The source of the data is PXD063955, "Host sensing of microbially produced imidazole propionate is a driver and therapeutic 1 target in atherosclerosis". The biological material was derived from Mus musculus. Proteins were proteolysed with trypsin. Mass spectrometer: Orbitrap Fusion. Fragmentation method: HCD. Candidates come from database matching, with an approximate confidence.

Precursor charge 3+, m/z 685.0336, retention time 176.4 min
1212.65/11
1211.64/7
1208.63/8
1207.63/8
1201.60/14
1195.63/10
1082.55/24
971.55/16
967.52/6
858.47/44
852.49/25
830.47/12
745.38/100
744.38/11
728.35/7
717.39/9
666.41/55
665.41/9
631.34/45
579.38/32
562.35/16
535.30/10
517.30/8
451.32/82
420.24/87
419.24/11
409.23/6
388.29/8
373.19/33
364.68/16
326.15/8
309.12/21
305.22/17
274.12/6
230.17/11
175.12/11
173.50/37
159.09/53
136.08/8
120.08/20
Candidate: [+304.2071]-DPNNLLN[+0.9840]DWSQK[+304.2071] [high]
Molecular formula: C78[13C]14H143N19[15N]4O29
Calculated monoisotopic mass: 2052.0773 Da
Precursor mass error: +0.8 ppm
Bond coverage: 11 of 11
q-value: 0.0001
Taxon: Mus musculus
Measured neutral mass: 2052.079 Da
Explained peaks: y1 = 451.32, y2 = 579.38, y3 = 666.41, y4 = 852.49, y5 = 967.52, y6 = 1082.55, y7 = 1195.63, b1 = 420.24, b2 = 517.30, b3 = 631.34, b4 = 745.38, b5 = 858.47, b6 = 971.55, b8 = 1201.60, y2-NH3 = 562.35, b4-NH3 = 728.35, a4 = 717.39, a5 = 830.47, internal WS = 274.12, internal PNN = 326.15, imm. W = 159.09, intact tag = 305.22